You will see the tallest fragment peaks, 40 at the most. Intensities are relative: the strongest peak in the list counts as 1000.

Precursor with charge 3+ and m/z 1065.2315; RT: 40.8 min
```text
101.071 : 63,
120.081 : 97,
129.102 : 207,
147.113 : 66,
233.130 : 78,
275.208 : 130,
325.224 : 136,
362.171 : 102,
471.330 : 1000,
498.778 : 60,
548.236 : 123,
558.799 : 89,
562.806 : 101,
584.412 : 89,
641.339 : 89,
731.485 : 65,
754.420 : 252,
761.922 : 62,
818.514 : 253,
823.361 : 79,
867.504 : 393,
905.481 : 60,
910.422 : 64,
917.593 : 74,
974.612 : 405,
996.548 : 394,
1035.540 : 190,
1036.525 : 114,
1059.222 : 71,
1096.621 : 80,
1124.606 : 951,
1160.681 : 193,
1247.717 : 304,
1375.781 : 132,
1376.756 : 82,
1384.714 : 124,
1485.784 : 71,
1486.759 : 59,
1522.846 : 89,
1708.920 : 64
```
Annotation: 101.071 a2, 120.081 immonium F, 129.102 y1-H2O, 147.113 y1, 275.208 y2, 325.224 PVK internal, 362.171 PYT internal, 471.330 y4, 498.778 b9^2, 548.236 PYTGE internal, 562.806 b10^2, 584.412 y5, 641.339 b6, 731.485 y6, 754.420 b7, 761.922 y13^2, 818.514 y7, 867.504 b8, 905.481 y16^2, 917.593 y8, 974.612 y9, 996.548 b9, 1035.540 y18^2, 1059.222 prec-H2O^3, 1124.606 b10, 1160.681 y10, 1247.717 y11, 1375.781 y12, 1384.714 b12, 1485.784 b13, 1522.846 y13, 1708.920 y15
Suggested sequence: AGENRILIEQPYTGEFQSWGVSFIPVKK
Chance of being right: 0.99
Modified residues: none
Molecular formula: C148H225N37O42
Precursor error: +3.7 ppm
Intensity explained: 91%
Backbone bonds with an ion: 19 of 27
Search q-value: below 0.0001
Organism: Akkermansia muciniphila
Measured neutral mass: 3192.673 Da
Stretches of unproven order: A1-I6, P11-Y12, G14-E15, P25-V26

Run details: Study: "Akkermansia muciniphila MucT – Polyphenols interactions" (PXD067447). In terms of species, the sample is from Akkermansia muciniphila ATCC BAA-835. Experimental condition: strain: MucT (ATCC BAA-835); material: cells; medium: basal medium; treatment: vehicle control; time: 12 h. Enzyme used for proteolysis: trypsin. Instrument: Orbitrap Exploris 480 (fragmentation by HCD).